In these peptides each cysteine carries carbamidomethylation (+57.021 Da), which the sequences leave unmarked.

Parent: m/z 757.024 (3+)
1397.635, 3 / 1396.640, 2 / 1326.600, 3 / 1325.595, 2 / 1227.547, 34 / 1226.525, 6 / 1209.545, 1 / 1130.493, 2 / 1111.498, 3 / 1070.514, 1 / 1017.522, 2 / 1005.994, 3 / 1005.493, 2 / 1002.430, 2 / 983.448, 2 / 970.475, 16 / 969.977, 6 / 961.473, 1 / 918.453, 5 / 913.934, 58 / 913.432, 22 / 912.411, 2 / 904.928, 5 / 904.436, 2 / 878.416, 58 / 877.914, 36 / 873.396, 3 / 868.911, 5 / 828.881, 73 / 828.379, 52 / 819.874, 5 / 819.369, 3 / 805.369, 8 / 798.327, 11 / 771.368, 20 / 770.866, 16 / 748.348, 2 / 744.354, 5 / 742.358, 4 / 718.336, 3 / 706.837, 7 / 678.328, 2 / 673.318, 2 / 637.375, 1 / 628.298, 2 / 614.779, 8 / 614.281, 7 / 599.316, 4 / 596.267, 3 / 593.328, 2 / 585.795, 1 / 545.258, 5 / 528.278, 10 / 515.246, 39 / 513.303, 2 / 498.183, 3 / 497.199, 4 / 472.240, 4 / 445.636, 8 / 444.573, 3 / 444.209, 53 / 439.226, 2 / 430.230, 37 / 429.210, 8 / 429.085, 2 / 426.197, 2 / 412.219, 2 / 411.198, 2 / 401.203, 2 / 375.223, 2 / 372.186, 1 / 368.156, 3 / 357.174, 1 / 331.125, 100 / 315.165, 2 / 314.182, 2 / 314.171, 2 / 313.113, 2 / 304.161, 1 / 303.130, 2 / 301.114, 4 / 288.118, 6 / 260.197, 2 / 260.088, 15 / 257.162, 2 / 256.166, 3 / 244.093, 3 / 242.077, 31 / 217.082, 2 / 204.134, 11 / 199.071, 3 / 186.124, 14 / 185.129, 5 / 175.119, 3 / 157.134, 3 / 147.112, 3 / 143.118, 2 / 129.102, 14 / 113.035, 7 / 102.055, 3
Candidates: {"(+43.01)-SEALAVDGAGKPGAEEAQDPEGK": "99%"}
PTMs: carbamylation on the N-terminus
Formula: C93H149N27O39
Theoretical neutral mass: 2268.0506 Da
Bond coverage: 19 of 22
Taxon: Homo sapiens
Neutral mass: 2268.050 Da
Peak assignments: 331.125: b3; 828.881: y17++ 13C; 878.416: y18++ 13C; 444.209: b4; 828.379: y17++; 515.246: b5; 430.230: y4; 877.914: y18++; 1227.547: y12; 242.077: b2-H2O; 913.432: y19++; 771.368: y16++ 13C; 770.866: y16++; 260.088: b2; 129.102: y1-H2O; 186.124: y2-H2O; 204.134: y2; 614.779: y12++ 13C; 614.281: y12++; 706.837: y14++; 969.977: y20++; 545.258: y5; 744.354: y7; 868.911: y18-H2O++; 904.928: y19-NH3++; 819.874: y17-NH3++; 185.129: int(AL); 742.358: y15++; 301.114: int(DGAG); 1005.994: y21++ 13C; 157.134: int(AL-CO); 147.112: y1; 873.396: y8; 256.166: int(ALA); 102.055: immonium E; 819.369: y17-H2O++; 244.093: int(QD); 1002.430: y9; 1130.493: y11; 412.219: y4-H2O; 678.328: y13++; 1005.493: y21++; 303.130: a3; 257.162: int(AGK); 673.318: y6; 315.165: y3-H2O; 314.171: int(EAL); 314.182: int(GAGK); 426.197: b4-H2O; 313.113: b3-H2O; 1209.545: y12-H2O

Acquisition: Origin (species): Homo sapiens. Conditions of this sample: clinical group: histologically normal; time: adult; material: adrenal gland; extract: basic reversed-phase peptide fractionation; method: basic reversed-phase fractionation, LTQ Orbitrap Velos; fraction: 27. Proteins were digested with trypsin. Fragmentation method: HCD.